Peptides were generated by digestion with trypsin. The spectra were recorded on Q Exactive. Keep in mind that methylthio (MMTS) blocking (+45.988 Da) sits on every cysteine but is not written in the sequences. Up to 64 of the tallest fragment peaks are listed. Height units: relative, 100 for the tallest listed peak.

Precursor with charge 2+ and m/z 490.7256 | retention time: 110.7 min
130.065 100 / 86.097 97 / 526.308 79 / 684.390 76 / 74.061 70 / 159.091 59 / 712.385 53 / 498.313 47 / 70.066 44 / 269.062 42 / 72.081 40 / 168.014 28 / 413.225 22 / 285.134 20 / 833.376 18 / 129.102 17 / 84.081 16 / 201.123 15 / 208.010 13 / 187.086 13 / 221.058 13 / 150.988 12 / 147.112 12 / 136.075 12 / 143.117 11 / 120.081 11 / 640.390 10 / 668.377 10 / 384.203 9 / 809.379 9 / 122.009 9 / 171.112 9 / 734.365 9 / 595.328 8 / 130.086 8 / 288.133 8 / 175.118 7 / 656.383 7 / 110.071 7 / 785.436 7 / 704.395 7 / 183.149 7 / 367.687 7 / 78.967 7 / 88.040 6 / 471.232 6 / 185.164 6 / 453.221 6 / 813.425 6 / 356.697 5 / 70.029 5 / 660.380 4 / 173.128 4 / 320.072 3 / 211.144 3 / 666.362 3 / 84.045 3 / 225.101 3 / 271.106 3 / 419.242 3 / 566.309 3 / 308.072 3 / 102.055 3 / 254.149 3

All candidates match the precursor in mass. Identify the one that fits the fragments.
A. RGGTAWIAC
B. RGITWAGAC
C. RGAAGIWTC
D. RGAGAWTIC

Option C: RGAAGIWTC. Matching b and y ions: 2 for A, 2 for B, 6 for C and 3 for D.

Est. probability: 95%
Assigned peaks: 74.061 -> Imm-T; 86.097 -> Imm-L/I; 159.091 -> Imm-W; 168.014 -> y1; 269.062 -> y2; 356.697 -> b7^2; 413.225 -> b5; 498.313 -> a6; 526.308 -> b6; 684.390 -> a7; 712.385 -> b7